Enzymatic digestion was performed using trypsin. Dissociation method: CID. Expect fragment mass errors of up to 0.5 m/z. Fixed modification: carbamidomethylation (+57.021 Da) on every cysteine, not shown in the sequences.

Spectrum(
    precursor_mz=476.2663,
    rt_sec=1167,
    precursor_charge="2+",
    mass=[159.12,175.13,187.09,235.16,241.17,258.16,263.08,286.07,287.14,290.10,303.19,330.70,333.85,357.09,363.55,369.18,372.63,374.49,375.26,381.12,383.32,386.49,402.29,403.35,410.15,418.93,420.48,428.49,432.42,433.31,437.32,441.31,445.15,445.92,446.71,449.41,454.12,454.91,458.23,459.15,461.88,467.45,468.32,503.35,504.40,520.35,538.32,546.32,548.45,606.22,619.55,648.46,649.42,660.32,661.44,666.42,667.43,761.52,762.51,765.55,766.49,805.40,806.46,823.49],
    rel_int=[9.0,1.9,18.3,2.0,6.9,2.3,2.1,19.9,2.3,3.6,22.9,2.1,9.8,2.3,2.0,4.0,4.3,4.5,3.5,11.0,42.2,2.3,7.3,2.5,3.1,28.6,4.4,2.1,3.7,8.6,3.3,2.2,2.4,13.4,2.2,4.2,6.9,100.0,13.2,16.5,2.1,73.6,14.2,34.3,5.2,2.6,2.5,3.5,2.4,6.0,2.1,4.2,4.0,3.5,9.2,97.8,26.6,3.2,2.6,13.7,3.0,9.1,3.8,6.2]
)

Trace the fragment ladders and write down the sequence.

The precursor, m/z 476.2663 with charge state 2+, has neutral mass 950.518 Da.

Here is the y series, read from the C-terminus and starting from water plus a proton (19.018):
y2 303.19: +284.17 = a gap that could be F + H, or H + M(+15.99), or K/Q + R
y3 402.29: +99.10 = V
y4 503.35: +101.06 = T
y5 666.42: +163.07 = Y
y6 765.55: +99.13 = V
Gap between the last y ion and the whole peptide (MH+): 185.98 = a gap that could be W, or A + D, or E + G, or S + V

From a start of one proton (1.007), the b ions read from the N-terminal end:
b? 187.09: +186.08 = a gap that could be W, or A + D, or E + G, or S + V
b? 286.07: +98.98 = V
b? 805.40: +519.33 = a gap of unknown composition
MH+ minus water minus the last b ion: 128.11 = K/Q

The complement of y 303.19 lies 156.06 from b 805.40: R

So far the sequence reads <186.08>VYTVR(K/Q), with masses in place of the unread parts.

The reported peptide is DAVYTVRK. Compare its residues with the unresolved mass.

The gap of 186.08 is DA, calculated 186.064.
Its calculated mass is 950.519 Da, and the precursor gives 950.518.

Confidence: 99%
Interpreted peaks:
y2: 303.19
y3: 402.29
y4: 503.35
y5: 666.42
y5^2+: 333.85
y6: 765.55
y6^2+: 383.32
y7^2+: 418.93
b2: 187.09
b3: 286.07
b7: 805.40
y5-H2O: 648.46
a2: 159.12
a3: 258.16
parent-H2O^2+: 467.45
y3 M+1: 403.35
y4 M+1: 504.40
y5 M+1: 667.43
y6 M+1: 766.49
b7 M+1: 806.46